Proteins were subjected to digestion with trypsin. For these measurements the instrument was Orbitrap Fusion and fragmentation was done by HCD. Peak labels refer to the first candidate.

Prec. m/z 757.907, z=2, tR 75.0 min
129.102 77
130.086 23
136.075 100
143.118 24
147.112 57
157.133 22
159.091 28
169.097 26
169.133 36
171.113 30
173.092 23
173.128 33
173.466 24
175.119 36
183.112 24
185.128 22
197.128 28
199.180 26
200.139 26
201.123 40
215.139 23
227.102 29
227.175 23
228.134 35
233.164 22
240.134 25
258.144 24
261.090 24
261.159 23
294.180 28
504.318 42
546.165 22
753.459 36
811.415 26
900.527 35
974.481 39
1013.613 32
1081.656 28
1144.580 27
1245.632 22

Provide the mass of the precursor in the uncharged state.
The calculation (m/z − 1.00728) × 2 returns 1513.799 Da.

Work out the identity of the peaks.
y1-H2O at 129.102 | y1-NH3 at 130.086 | imm Y at 136.075 | a2 at 143.118 | y1 at 147.112 | b2 at 171.113 | int(GVT-H2O) at 240.134 | int(GVT) at 258.144 | y2 at 294.180 | y4 at 504.318 | y6 at 811.415 | y7 at 974.481 | y9 at 1144.580 | y10 at 1245.632

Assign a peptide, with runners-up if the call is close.
LGVTGLYFC(+57.02)PIFK (99%)

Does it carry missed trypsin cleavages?
There are none.